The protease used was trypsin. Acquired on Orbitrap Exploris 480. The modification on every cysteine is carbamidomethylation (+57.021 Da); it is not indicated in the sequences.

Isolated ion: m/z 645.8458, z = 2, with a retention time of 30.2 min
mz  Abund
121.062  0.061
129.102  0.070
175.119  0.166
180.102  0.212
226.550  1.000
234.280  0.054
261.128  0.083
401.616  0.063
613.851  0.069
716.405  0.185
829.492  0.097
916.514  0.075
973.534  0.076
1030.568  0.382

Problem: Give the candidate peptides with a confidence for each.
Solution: IM[+15.9949]GGSLAGSQVVR
Certainty: 0.99

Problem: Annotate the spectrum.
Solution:
mz,ion
1030.57,y11
716.41,y7
175.12,y1
829.49,y8
261.13,b2
973.53,y10
916.51,y9
613.85,precursor-CH4SO++

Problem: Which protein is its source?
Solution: CCT-theta (FOMPIDRAFT_1143744, S8FW55, Fomitopsis schrenkii), residues 207 to 219.

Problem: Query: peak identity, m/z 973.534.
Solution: m/z 973.534 is due to y10, that is, the last 10 residues (GSLAGSQVVR), charge 1+.

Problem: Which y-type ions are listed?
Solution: y1, y7, y8, y9, y10 and y11.